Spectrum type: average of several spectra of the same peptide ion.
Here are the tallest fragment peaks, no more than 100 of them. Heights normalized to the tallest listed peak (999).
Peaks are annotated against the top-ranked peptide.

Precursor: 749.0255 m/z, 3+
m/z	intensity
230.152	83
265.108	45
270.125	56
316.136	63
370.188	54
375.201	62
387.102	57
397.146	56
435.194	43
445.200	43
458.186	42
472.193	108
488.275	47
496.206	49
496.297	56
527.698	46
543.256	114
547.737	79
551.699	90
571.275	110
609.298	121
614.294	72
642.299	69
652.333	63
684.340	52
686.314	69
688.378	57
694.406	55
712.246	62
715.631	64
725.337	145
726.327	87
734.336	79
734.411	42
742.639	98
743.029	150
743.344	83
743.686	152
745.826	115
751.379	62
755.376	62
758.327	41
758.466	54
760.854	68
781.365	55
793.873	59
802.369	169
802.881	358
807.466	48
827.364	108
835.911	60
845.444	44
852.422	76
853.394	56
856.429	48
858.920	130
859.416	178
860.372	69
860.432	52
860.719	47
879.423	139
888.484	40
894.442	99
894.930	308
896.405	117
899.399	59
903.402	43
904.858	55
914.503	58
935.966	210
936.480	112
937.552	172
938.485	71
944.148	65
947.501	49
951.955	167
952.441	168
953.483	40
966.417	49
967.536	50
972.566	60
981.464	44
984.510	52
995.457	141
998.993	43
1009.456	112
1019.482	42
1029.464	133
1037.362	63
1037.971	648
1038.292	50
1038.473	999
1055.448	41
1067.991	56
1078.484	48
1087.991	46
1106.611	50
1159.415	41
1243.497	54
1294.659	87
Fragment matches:
781.365,y7
896.405,y8 +D
995.457,y9 +V
745.826,y14^2+
802.369,y15^2+ +L
858.920,y16^2+ +I
894.442,y17^2+ +A
951.955,y18^2+ +D
1009.456,y19^2+ +N(deam)
1037.971,y20^2+ +G
725.337,y21^3+ +V
458.186,b5
642.299,b7 +AI
755.376,b8 +L
793.873,y15-NH3^2+
1029.464,y20-NH3^2+
1078.484,y21-H2O^2+
852.422,b9-H2O
853.394,b9-NH3
743.029,p-H2O^3+
743.344,p-NH3^3+
397.146,internal-N(deam)GSH
743.686,p-NH3^3+ M+1
859.416,y16^2+ M+1
952.441,y18^2+ M+1
1038.473,y20^2+ M+1
Candidate peptides:
* AVGN(deam)DAILN(deam)GSHVVDFIDDGSK [90%]
Modifications: deamidation on N4 and deamidation on N9; Elemental formula: C96H149N25O37; Matched intensity: 44%; Bonds covered: 11 of 21; Order not fixed by the main ion series: N9-V13, F16-K22

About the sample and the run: The sample under study is from Zea mays. Fragment ions were generated by CID.